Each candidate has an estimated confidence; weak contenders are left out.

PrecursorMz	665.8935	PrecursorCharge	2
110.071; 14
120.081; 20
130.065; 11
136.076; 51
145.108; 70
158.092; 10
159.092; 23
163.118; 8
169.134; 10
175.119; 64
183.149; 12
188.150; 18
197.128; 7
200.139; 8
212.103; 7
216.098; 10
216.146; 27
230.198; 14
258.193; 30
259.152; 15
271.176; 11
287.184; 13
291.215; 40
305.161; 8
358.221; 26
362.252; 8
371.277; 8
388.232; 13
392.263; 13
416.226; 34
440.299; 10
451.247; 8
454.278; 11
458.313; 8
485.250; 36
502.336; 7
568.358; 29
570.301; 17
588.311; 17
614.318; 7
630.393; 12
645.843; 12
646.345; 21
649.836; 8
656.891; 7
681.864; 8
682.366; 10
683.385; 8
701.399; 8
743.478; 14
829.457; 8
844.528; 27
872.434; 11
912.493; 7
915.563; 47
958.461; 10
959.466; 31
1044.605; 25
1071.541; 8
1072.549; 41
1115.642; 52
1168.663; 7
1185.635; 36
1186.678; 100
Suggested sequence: (itraq4)-AAEATLQTLLR
Match confidence: very strong, 99%
Modifications: an iTRAQ 4-plex tag on the N-terminus
Chemical formula: C55[13C]3H103N16[15N]O18
Calculated mass: 1329.7738 Da
Precursor error: -1.0 ppm
Intensity explained: 41%
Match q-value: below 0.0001
Residues the ladder does not order: T8-L10
Fragment annotation: 145.108 intact tag | 158.092 y1-NH3+ | 175.119 y1+ | 188.150 a1+ | 216.146 b1+ | 271.176 y2-NH3+ | 287.184 b2+ | 388.232 a3+ | 416.226 b3+ | 502.336 y4+ | 570.301 b5-H2O+ | 588.311 b5+ | 630.393 y5+ | 656.891 precursor-H2O++ | 683.385 b6-H2O+ | 701.399 b6+ | 743.478 y6+ | 829.457 b7+ | 844.528 y7+ | 912.493 b8-H2O+ | 915.563 y8+ | 1044.605 y9+ | 1115.642 y10+

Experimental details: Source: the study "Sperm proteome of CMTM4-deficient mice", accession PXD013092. The biological source of the sample is Mus musculus. Sample conditions: material: sperm; itraq mix: Cmtm4 knockout and wild type. Protein digestion was performed with trypsin. The spectra were recorded on Q Exactive.